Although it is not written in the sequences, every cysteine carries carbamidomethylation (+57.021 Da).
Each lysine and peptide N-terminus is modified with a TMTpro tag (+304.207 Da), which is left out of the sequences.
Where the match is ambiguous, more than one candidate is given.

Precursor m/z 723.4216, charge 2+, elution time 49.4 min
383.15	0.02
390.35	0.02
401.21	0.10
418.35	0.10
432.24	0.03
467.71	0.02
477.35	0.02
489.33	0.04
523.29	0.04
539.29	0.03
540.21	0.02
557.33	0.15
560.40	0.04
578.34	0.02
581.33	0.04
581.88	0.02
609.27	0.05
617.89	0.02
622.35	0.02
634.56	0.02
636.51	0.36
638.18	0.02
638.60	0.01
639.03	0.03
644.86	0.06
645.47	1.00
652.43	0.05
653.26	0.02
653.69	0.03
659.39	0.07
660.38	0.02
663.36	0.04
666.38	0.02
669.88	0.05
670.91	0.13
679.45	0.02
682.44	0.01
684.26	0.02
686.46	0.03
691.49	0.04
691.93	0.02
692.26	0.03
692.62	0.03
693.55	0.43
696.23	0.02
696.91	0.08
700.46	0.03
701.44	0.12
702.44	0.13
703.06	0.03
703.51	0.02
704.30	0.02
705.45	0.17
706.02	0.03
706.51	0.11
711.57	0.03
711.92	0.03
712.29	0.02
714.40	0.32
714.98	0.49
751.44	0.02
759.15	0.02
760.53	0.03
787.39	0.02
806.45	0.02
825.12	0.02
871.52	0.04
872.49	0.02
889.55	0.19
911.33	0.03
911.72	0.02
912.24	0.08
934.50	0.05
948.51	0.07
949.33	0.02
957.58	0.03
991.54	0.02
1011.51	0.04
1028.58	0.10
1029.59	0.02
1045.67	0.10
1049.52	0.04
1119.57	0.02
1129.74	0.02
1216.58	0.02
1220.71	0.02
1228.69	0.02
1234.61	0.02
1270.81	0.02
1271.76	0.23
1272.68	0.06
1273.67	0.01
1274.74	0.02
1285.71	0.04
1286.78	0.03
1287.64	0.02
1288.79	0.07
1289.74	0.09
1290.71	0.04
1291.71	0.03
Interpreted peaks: {"390.35": "a1", "401.21": "y3", "418.35": "b1", "489.33": "b2", "539.29": "y4-H2O", "557.33": "y4", "560.40": "b3", "636.51": "b9++", "659.39": "b4", "660.38": "b4 iso1", "686.46": "y5", "714.40": "parent-H2O++", "760.53": "b5", "787.39": "y6", "871.52": "b6-H2O", "872.49": "b6-H2O iso1", "889.55": "b6", "957.58": "y8", "1011.51": "y9-NH3", "1028.58": "y9", "1029.59": "y9 iso1", "1045.67": "b7", "1271.76": "b9", "1272.68": "b9 iso1"}
Putative peptide: IAAVTERPER
Est. probability: 99%
Lower-ranked matches: none
Mods: only the fixed ones | Elemental formula: C56[13C]7H109N17[15N]2O19 | Calculated mass: 1444.8323 Da | Precursor error: -2.5 ppm | Intensity explained: 32% | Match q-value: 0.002

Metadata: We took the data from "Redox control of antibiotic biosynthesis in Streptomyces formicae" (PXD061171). The material is from Streptomyces formicae. The sample: material: whole-cell biomass; medium: SFM agar; time: 5 days growth. Digestion enzyme: trypsin. MS/MS on Orbitrap Eclipse, fragmentation by CID. The fragment scans are low resolution (about ±0.5 m/z).